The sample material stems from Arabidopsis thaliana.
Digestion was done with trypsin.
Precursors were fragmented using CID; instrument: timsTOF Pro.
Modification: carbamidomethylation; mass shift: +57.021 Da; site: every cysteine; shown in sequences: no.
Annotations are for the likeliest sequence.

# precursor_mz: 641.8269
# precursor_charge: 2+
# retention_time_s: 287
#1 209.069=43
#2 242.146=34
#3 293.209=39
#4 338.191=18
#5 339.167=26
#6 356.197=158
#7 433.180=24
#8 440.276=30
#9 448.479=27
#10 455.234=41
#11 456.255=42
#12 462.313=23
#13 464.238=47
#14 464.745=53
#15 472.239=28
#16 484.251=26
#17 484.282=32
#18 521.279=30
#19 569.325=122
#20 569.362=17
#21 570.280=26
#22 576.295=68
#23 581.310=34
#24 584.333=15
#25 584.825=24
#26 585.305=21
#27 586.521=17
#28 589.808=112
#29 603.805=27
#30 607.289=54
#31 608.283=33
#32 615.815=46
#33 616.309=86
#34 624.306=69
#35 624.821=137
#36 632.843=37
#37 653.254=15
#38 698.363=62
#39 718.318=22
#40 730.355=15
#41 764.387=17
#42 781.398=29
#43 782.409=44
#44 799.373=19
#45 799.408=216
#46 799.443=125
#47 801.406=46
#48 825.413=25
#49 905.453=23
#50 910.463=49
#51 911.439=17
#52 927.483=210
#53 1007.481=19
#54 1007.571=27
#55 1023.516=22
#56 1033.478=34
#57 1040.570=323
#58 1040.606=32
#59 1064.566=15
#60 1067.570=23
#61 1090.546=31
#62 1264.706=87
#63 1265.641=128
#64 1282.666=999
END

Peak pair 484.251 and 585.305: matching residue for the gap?
Here the gap is 101.054, a match for threonine (T) with its residue mass of 101.048.

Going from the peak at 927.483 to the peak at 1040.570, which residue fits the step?
A gap of 113.087 fits leucine or isoleucine (L/I), residue mass 113.084.

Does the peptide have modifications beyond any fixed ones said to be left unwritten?
No, nothing to report.

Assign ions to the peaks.
440.276 [y3]; 569.325 [y4]; 698.363 [y5]; 799.408 [y6]; 927.483 [y7]; 464.238 [y7(2+)]; 1040.570 [y8]; 356.197 [b3]; 484.251 [b4]; 585.305 [b5]; 781.398 [y6-H2O]; 455.234 [y7-H2O(2+)]; 1023.516 [y8-NH3]; 576.295 [y9-NH3(2+)]; 338.191 [b3-H2O]; 339.167 [b3-NH3]; 1090.546 [b9-H2O]; 1282.666 [prec]

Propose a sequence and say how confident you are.
NQIQTEEKHR
Certainty: 99%
Lower-ranked matches: none in contention

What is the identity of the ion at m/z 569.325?
m/z: 569.325 | Ion: y4 | Description: the last 4 residues (EKHR), charge 1+

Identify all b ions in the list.
b3, b4 and b5.

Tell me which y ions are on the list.
y3, y4, y5, y6, y7 and y8.